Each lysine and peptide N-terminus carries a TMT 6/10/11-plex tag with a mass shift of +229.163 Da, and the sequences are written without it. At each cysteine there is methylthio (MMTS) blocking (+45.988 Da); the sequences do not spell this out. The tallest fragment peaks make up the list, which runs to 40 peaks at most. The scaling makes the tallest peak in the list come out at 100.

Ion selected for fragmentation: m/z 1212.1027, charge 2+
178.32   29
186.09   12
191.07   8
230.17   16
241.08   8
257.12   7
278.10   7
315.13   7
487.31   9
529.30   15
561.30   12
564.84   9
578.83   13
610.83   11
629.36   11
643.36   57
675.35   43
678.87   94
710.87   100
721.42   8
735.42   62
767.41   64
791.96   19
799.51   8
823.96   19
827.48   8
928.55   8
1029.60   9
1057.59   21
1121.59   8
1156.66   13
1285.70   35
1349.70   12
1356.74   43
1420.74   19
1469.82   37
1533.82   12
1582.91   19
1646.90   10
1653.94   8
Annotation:
* 1121.59 = b5
* 1349.70 = b7
* 1420.74 = b8
* 1533.82 = b9
* 767.41 = b9++
* 1646.90 = b10
* 823.96 = b10++
* 799.51 = b3-CH4SO
* 928.55 = b4-CH4SO
* 1057.59 = b5-CH4SO
* 1156.66 = b6-CH4SO
* 1285.70 = b7-CH4SO
* 1356.74 = b8-CH4SO
* 1469.82 = b9-CH4SO
* 1582.91 = b10-CH4SO
* 1653.94 = b11-CH4SO
* 230.17 = whole tag
Call: M(+15.99)KEEEVEALLAGQEDSNG
P(correct): 90%
Modified residues: oxidation on M1; Elemental formula: C95[13C]8H169N23[15N]2O39S; Calculated monoisotopic mass: 2422.1939 Da; Backbone bonds with an ion: 5 of 17; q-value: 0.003; Observed mass: 2422.191 Da; Peptide ends: one end was not made by the enzyme; Order taken from the database: M1-E5, V6-E7, A11-G18

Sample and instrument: The sample under study is from Mus musculus. Sample details: strain: C57BL/6J; material: quadriceps muscle; extract: TiO2 phosphopeptide enrichment (acetyl-lysine flow-through); sex: female; mixed groups: young, aged, aged + Corylin, pooled reference. Digest: trypsin. The experiment used Orbitrap Fusion Lumos as its mass spectrometer.